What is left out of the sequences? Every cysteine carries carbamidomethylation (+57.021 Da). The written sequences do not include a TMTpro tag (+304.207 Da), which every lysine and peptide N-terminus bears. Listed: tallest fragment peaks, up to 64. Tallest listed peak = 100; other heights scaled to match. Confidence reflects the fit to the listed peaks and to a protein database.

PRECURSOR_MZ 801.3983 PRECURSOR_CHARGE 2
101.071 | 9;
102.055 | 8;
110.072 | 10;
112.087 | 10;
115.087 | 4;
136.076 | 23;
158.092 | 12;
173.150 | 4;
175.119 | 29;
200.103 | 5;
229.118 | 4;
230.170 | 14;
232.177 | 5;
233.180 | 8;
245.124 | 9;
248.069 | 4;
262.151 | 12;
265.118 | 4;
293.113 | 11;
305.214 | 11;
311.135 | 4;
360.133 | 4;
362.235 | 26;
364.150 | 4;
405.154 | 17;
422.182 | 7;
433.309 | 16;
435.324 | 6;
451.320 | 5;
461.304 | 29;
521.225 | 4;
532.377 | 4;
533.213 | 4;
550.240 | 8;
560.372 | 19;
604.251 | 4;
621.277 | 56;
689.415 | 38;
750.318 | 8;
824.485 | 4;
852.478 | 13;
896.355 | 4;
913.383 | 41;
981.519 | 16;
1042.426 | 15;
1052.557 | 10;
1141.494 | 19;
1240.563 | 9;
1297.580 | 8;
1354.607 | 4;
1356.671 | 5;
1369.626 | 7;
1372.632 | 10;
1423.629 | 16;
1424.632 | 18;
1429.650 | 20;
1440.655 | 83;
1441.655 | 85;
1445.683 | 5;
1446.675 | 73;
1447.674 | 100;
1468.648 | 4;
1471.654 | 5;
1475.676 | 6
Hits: {"GVVEYEAQCSR": "99%"}
PTMs: only the fixed ones
Formula: C61[13C]7H109N17[15N]2O23S
Precursor mass error: -1.2 ppm
Bonds covered: 10 of 10
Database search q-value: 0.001
Organism: Homo sapiens
Order taken from the database: none
Assignments: y1 +R at 175.119, y2 +S at 262.151, y3 +C at 422.182, y4 +Q at 550.240, y5 +A at 621.277, y6 +E at 750.318, y7 +Y at 913.383, y8 +E at 1042.426, y9 +V at 1141.494, y10 +V at 1240.563, b1 +G at 362.235, b2 +V at 461.304, b3 +V at 560.372, b4 +E at 689.415, b5 +Y at 852.478, b6 +E at 981.519, b7 +A at 1052.557, y1-NH3 at 158.092, y2-NH3 at 245.124, y3-NH3 at 405.154, y4-NH3 at 533.213, y5-NH3 at 604.251, y7-NH3 at 896.355, a2 at 433.309, a3 at 532.377, a5 at 824.485, AQ internal at 200.103, VE internal at 229.118, CS internal at 248.069, EY-CO internal at 265.118, EY internal at 293.113, AQC internal at 360.133, YEA internal at 364.150, VEYE internal at 521.225, immonium Q at 101.071, immonium E at 102.055, immonium R-NH3 at 112.087, immonium Y at 136.076, tag ion at 305.214

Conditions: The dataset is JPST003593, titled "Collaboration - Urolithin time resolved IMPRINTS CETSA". The sample analysed here came from Homo sapiens. Recorded for this sample: strain: HEK293; material: cells; fraction: 2. Cleaved with trypsin. Which instrument and fragmentation? Q Exactive and HCD.